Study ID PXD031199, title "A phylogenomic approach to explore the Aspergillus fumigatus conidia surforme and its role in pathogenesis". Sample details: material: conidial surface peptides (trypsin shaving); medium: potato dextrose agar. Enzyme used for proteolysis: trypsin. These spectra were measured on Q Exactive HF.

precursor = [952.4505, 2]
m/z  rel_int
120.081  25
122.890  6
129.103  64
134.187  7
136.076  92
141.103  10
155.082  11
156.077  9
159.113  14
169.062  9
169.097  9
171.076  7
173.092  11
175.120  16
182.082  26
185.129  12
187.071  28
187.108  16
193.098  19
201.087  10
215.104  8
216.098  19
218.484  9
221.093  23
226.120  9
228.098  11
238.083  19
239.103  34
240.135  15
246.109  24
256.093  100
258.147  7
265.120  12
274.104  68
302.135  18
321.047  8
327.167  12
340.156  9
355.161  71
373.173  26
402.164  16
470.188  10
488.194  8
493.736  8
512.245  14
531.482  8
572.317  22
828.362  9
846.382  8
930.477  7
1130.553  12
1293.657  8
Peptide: (+27.99)-SASVDEKTKSQLAEYGY (0.90)
Modifications: formylation on the N-terminus
Elemental formula: C82H126N20O32
Calculated monoisotopic mass: 1902.8847 Da
Backbone bonds with an ion: 8 of 16
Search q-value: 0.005
Measured neutral mass: 1902.886 Da
Peak labels: {"182.082": "y1 +Y", "239.103": "y2 +G", "402.164": "y3 +Y", "187.071": "b2 +(+27.99)-SA", "274.104": "b3 +S", "373.173": "b4 +V", "488.194": "b5 +D", "846.382": "b8 +EKT", "221.093": "y2-H2O", "169.062": "b2-H2O", "256.093": "b3-H2O", "355.161": "b4-H2O", "470.188": "b5-H2O", "828.362": "b8-H2O", "246.109": "a3", "159.113": "internal-SV-CO", "169.097": "internal-SV-H2O", "173.092": "internal-AE-CO", "185.129": "internal-LA", "187.108": "internal-SV", "201.087": "internal-AE", "215.104": "internal-VD", "216.098": "internal-SQ", "240.135": "internal-EK-H2O", "258.147": "internal-EK", "302.135": "internal-SVD", "136.076": "imm(Y)"}